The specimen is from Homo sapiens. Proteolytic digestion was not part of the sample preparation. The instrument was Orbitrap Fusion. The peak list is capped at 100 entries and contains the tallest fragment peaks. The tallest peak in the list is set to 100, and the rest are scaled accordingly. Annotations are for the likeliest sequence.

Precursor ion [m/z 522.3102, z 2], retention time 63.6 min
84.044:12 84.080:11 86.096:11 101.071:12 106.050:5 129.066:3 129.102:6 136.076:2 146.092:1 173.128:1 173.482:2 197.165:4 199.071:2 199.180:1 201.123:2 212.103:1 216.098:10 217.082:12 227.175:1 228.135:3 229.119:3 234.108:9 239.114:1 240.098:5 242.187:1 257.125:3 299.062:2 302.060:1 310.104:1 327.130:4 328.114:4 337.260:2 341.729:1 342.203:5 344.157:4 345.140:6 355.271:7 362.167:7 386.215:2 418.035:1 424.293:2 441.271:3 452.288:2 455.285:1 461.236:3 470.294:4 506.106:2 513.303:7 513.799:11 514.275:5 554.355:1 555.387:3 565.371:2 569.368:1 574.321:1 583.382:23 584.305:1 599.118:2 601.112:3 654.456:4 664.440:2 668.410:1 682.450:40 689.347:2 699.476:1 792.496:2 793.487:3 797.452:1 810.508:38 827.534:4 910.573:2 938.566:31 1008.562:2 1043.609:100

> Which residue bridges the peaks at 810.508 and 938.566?
A gap of 128.058 fits glutamine (Q), residue mass 128.059.

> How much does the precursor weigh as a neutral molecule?
1042.606 Da. Working: subtract the proton mass 1.00728 from the m/z, then multiply by 2.

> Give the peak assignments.
106.050,y1 +S
234.108,y2 +Q
362.167,y3 +Q
461.236,y4 +V
574.321,y5 +L
689.347,y6 +D
242.187,b2 +KL
355.271,b3 +L
470.294,b4 +D
583.382,b5 +L
682.450,b6 +V
341.729,b6++
810.508,b7 +Q
938.566,b8 +Q
216.098,y2-H2O
217.082,y2-NH3
344.157,y3-H2O
345.140,y3-NH3
337.260,b3-H2O
452.288,b4-H2O
565.371,b5-H2O
664.440,b6-H2O
792.496,b7-H2O
793.487,b7-NH3
555.387,a5
654.456,a6
910.573,a8
513.303,prec-H2O++
513.799,prec-NH3++
1043.609,prec
199.180,int(LL-CO)
201.123,int(LD-CO)
227.175,int(LL)
228.135,int(VQ)
229.119,int(LD)
257.125,int(QQ)
342.203,int(LLD)
441.271,int(LDLV)
455.285,int(LLDL)
84.044,Imm-Q-NH3
84.080,Imm-K-NH3
86.096,Imm-L/I
101.071,Imm-Q

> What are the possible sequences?
KLLDLVQQS 99%